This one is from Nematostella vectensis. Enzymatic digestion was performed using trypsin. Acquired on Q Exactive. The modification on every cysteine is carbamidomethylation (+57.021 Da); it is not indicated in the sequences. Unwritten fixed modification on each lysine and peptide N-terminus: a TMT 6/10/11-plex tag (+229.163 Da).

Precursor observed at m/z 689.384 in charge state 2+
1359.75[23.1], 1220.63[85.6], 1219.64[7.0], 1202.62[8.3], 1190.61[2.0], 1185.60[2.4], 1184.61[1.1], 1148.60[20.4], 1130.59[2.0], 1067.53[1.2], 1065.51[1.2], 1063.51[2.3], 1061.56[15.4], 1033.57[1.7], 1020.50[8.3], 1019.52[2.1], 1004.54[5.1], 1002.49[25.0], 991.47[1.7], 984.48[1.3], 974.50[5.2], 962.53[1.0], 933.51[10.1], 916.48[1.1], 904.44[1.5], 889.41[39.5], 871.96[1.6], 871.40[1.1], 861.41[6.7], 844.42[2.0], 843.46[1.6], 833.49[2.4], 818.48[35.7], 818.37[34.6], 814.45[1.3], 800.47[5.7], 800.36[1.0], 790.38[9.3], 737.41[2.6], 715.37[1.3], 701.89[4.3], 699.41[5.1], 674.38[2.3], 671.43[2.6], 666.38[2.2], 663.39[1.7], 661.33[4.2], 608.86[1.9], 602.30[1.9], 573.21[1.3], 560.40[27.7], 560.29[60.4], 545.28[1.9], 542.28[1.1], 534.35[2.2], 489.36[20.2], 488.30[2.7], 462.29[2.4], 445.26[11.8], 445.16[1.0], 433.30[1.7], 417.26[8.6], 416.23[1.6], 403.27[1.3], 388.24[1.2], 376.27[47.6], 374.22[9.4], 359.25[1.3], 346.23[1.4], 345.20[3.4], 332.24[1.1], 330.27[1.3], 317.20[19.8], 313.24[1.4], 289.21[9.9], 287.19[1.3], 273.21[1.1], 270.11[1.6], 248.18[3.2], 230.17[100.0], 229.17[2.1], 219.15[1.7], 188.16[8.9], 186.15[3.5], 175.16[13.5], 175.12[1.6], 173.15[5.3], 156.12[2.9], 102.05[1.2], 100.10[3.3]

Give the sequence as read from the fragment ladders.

For precursor m/z 689.384 and charge 2+: neutral mass 1376.753 Da.

y series from the C-terminal end, starting value H2O + H+ (19.018):
y1 376.27: +357.25 = K(+229.16)
y2 489.36: +113.09 = L/I
y3 560.40: +71.04 = A
y5 818.48: +258.08 = possibly E + E
y6 933.51: +115.03 = D
y7 1004.54: +71.03 = A
y8 1061.56: +57.02 = G
Final y -> MH+: 316.20 = S with the terminal +229.16

Start at 1.007 (a proton) and follow the b series from the N-terminus:
b1 317.20: +316.19 = S with the terminal +229.16
b2 374.22: +57.02 = G
b3 445.26: +71.04 = A
b4 560.29: +115.03 = D
b6 818.37: +258.08 = possibly E + E
b7 889.41: +71.04 = A
b8 1002.49: +113.08 = L/I
From the final b ion to the full peptide (MH+, water subtracted): 357.26 = K(+229.16)

Combined: SGAD<gap 258.08>ALK. These steps give only the mass of each gap. Leu and Ile weigh the same, so both are written L.

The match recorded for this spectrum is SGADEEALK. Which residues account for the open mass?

258.08 = EE (calculated 258.085)
Total: 1376.755 Da calculated, 1376.753 Da from the precursor.

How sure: 99%
Matched peaks: cleaved tag (230.17), b4 (560.29), y1 (376.27), b7 (889.41), y5 (818.48), b6 (818.37), y3 (560.40), b8 (1002.49), y2 (489.36), b1 (317.20), y8 (1061.56), b3 (445.26), y6 (933.51), a1 (289.21), b2 (374.22), a6 (790.38), a3 (417.26), a7 (861.41), y5-H2O (800.47), a8 (974.50), y7 (1004.54), y4-H2O (671.43), a2 (346.23), y1-NH3 (359.25), b8-H2O (984.48), Imm-E (102.05), y6-NH3 (916.48), b4-H2O (542.28), b7-H2O (871.40), internal ADEE (445.16), b6-H2O (800.36)